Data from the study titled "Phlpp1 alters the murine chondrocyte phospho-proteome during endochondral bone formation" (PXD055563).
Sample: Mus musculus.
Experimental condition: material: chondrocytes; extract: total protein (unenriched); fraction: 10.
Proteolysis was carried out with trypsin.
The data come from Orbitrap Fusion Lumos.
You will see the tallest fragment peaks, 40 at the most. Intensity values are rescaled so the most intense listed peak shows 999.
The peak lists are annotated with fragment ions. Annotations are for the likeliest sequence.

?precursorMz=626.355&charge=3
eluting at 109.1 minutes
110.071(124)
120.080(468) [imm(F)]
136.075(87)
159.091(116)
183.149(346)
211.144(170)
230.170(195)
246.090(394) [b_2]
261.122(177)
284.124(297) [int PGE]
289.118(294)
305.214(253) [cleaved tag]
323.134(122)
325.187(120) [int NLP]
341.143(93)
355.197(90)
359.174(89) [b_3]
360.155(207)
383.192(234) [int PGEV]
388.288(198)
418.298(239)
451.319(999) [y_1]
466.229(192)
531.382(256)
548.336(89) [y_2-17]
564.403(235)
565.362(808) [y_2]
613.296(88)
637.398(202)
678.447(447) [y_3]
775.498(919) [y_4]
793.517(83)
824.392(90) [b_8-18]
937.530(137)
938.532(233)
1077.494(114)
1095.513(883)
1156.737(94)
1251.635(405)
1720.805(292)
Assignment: MNLPGEVTFLPLNK[TMTpro] [probable]
Mods: a TMTpro tag on K14
Chemical formula: C80[13C]7H142N18[15N]2O23S
Matched intensity: 48%
Bonds covered: 6 of 13
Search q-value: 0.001
From protein: Structural maintenance of chromosomes protein 3 (Smc3, Q9CW03)
Species: Mus musculus
Observed mass: 1876.043 Da
Stretches of unproven order: M1-N2, P4-L10